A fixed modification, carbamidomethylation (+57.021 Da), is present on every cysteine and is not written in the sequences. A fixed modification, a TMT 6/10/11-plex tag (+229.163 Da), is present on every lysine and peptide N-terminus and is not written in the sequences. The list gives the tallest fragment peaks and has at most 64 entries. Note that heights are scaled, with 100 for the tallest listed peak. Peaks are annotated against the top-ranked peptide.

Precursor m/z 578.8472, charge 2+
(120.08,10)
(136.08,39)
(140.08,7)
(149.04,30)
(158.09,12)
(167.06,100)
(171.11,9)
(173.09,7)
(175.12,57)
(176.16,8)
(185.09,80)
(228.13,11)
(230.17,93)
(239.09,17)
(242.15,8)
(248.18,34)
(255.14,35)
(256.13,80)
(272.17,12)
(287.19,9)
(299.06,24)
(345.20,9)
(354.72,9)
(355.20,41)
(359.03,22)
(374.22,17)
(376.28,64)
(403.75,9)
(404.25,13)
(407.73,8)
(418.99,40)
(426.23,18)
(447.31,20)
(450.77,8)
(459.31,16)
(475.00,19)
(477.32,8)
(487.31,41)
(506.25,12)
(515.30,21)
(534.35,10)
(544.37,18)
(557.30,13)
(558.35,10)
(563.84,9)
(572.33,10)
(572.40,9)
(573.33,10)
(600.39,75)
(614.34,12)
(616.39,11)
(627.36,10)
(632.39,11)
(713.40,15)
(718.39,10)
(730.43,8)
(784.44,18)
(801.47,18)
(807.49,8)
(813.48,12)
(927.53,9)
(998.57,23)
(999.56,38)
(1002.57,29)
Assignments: 175.12 y1; 272.17 y2; 557.30 y5; 287.19 b1; 374.22 b2; 487.31 b3; 600.39 b4; 158.09 y1-17; 255.14 y2-17; 459.31 a3; 572.40 a4; 230.17 cleaved tag
Best candidate: GSLLPTSPR, 0.99
PTMs: only the fixed ones
Molecular formula: C48[13C]4H90N13[15N]O15
Calculated monoisotopic mass: 1155.6815 Da
Precursor mass error: -1.4 ppm
Matched intensity: 26%
Bond coverage: 6 of 8
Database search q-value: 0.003

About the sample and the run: The biological source of the sample is Homo sapiens. Recorded for this sample: material: lung tissue; clinical group: never-smoker lung adenocarcinoma without EGFR or ALK alteration; extract: tryptic peptides, high-pH reversed-phase fraction, global proteome; fraction: 10. The proteins underwent trypsin digestion. Spectra were acquired by HCD fragmentation; the instrument was Q Exactive.